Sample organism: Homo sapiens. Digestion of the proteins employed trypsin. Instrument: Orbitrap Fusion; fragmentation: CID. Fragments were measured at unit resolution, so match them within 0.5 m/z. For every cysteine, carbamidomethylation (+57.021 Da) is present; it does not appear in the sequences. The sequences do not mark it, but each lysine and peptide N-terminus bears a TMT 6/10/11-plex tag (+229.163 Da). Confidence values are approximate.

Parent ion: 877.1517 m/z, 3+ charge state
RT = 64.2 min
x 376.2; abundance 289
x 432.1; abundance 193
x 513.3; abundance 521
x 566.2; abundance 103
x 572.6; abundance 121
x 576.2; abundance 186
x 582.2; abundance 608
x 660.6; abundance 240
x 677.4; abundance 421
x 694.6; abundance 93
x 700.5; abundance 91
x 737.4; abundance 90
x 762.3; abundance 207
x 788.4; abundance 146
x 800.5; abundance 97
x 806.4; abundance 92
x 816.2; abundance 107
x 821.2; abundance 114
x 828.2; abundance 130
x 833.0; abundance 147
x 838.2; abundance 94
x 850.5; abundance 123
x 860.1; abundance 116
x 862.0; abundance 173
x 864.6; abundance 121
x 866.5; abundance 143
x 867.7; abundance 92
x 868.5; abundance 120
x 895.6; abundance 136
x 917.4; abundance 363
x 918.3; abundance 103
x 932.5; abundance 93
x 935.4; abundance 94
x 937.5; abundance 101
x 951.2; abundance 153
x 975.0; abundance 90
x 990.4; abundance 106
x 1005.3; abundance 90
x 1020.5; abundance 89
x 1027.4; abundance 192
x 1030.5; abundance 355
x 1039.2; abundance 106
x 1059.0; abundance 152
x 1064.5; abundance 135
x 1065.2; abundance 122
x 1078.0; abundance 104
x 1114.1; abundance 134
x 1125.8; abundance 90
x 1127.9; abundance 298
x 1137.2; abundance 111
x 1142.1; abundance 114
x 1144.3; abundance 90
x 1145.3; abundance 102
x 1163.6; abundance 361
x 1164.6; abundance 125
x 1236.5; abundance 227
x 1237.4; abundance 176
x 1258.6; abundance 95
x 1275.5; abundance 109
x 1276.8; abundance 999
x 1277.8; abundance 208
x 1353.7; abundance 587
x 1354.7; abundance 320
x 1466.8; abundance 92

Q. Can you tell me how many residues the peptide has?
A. It contains 19 residues.

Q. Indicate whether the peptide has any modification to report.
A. Nope.

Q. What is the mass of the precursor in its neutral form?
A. Taking the proton mass 1.00728 off the m/z and then multiplying by 3 gives 2628.433 Da.

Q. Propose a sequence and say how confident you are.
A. ACDSVTSNVLPLLLEQFHK (prob. 0.99)

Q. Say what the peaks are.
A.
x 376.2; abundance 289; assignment y_1
x 432.1; abundance 193; assignment n/a
x 513.3; abundance 521; assignment y_2
x 566.2; abundance 103; assignment n/a
x 572.6; abundance 121; assignment n/a
x 576.2; abundance 186; assignment b_3
x 582.2; abundance 608; assignment b_9²⁺
x 660.6; abundance 240; assignment n/a
x 677.4; abundance 421; assignment y_9²⁺
x 694.6; abundance 93; assignment n/a
x 700.5; abundance 91; assignment n/a
x 737.4; abundance 90; assignment n/a
x 762.3; abundance 207; assignment b_5
x 788.4; abundance 146; assignment y_4
x 800.5; abundance 97; assignment b_13²⁺
x 806.4; abundance 92; assignment n/a
x 816.2; abundance 107; assignment n/a
x 821.2; abundance 114; assignment n/a
x 828.2; abundance 130; assignment n/a
x 833.0; abundance 147; assignment n/a
x 838.2; abundance 94; assignment n/a
x 850.5; abundance 123; assignment n/a
x 860.1; abundance 116; assignment n/a
x 862.0; abundance 173; assignment n/a
x 864.6; abundance 121; assignment n/a
x 866.5; abundance 143; assignment n/a
x 867.7; abundance 92; assignment n/a
x 868.5; abundance 120; assignment n/a
x 895.6; abundance 136; assignment n/a
x 917.4; abundance 363; assignment y_5
x 918.3; abundance 103; assignment y_5+i
x 932.5; abundance 93; assignment b_7-H2O
x 935.4; abundance 94; assignment n/a
x 937.5; abundance 101; assignment n/a
x 951.2; abundance 153; assignment n/a
x 975.0; abundance 90; assignment n/a
x 990.4; abundance 106; assignment n/a
x 1005.3; abundance 90; assignment n/a
x 1020.5; abundance 89; assignment n/a
x 1027.4; abundance 192; assignment y_16²⁺
x 1030.5; abundance 355; assignment y_6
x 1039.2; abundance 106; assignment n/a
x 1059.0; abundance 152; assignment b_17²⁺
x 1064.5; abundance 135; assignment b_8
x 1065.2; abundance 122; assignment n/a
x 1078.0; abundance 104; assignment n/a
x 1114.1; abundance 134; assignment n/a
x 1125.8; abundance 90; assignment n/a
x 1127.9; abundance 298; assignment n/a
x 1137.2; abundance 111; assignment n/a
x 1142.1; abundance 114; assignment n/a
x 1144.3; abundance 90; assignment n/a
x 1145.3; abundance 102; assignment n/a
x 1163.6; abundance 361; assignment b_9
x 1164.6; abundance 125; assignment b_9+i
x 1236.5; abundance 227; assignment n/a
x 1237.4; abundance 176; assignment n/a
x 1258.6; abundance 95; assignment b_10-H2O
x 1275.5; abundance 109; assignment n/a
x 1276.8; abundance 999; assignment b_10
x 1277.8; abundance 208; assignment b_10+i
x 1353.7; abundance 587; assignment y_9
x 1354.7; abundance 320; assignment y_9+i
x 1466.8; abundance 92; assignment y_10